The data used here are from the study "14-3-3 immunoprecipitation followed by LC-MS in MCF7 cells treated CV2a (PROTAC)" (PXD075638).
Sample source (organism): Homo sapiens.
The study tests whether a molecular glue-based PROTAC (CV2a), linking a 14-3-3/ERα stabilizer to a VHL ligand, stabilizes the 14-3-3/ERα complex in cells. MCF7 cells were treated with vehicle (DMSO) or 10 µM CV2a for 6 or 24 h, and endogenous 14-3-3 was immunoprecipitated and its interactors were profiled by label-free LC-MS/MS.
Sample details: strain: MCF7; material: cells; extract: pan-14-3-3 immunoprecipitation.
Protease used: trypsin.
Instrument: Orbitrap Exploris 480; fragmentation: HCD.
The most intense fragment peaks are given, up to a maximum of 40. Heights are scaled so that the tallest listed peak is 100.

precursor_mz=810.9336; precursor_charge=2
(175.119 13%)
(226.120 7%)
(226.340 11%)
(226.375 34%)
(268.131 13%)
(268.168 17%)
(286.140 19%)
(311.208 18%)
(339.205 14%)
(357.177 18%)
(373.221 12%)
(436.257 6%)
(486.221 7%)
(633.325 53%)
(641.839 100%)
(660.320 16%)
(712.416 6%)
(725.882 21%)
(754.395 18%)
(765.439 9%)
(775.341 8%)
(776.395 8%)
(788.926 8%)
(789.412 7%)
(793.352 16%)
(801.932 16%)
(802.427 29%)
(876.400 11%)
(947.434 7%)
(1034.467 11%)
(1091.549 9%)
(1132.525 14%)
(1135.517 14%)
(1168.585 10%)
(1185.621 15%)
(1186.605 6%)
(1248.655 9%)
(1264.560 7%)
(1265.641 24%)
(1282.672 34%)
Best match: LGPAPPGAASIC(cam)RPTR (0.99)
Modifications: carbamidomethylation on C12
Elemental formula: C69H117N23O20S
Calculated mass: 1619.8566 Da
Precursor error: -2.4 ppm
Matched intensity: 62%
Species: Homo sapiens
Order not shown by the fragments: P6-R13, P14-T15
Marked peaks: 175.119 y1, 373.221 y3, 1185.621 y11, 1282.672 y12, 641.839 y12^2+, 725.882 y14^2+, 754.395 y15^2+, 268.168 b3, 339.205 b4, 436.257 b5, 1248.655 b13, 1168.585 y11-17, 1265.641 y12-17, 633.325 y12-17^2+, 311.208 a4, 801.932 precursor-18^2+, 226.120 internal-GPA, 802.427 precursor-18^2+ isotope